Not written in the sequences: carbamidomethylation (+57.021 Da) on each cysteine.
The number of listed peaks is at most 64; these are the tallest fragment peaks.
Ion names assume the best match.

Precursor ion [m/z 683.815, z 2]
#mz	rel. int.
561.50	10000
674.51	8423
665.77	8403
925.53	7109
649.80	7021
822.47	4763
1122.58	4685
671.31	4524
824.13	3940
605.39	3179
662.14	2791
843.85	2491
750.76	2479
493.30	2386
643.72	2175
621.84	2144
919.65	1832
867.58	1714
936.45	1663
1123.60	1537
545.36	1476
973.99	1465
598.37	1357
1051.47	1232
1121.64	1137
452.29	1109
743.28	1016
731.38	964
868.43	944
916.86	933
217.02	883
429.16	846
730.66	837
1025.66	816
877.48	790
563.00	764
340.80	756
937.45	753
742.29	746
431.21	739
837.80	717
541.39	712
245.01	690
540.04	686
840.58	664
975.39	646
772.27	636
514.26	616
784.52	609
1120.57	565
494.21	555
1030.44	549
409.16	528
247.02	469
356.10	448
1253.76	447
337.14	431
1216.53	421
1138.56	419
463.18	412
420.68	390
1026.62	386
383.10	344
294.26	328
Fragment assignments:
| m/z | ion |
|---|---|
| 337.14 | y3 |
| 452.29 | y4 |
| 822.47 | y7 |
| 936.45 | y8 |
| 1051.47 | y9 |
| 1122.58 | y10 |
| 431.21 | b4 |
| 545.36 | b5 |
| 1030.44 | b9 |
| 1216.53 | b11 |
| 674.51 | p-H2O^2 |
| 937.45 | y8 M+1 |
| 1123.60 | y10 M+1 |
Likeliest peptide: IMADNPSWDGEK[Label:2H(4)] (high)
Modified residues: a SILAC label on K12
Chemical formula: C58H83[2H]4N15O21S
Intensity explained: 24%
Organism: Homo sapiens
Observed mass: 1365.615 Da
Stretches of unproven order: I1-M2, P6-W8, G10-E11

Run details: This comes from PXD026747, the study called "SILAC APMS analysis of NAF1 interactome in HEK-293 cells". This one is from Homo sapiens. Sample conditions: strain: Flp-In T-REx 293; material: cells; time: 3 h induction. Digested with trypsin. Data acquired on LTQ Orbitrap Elite. Fragment masses are of low resolution, good to about 0.5 m/z.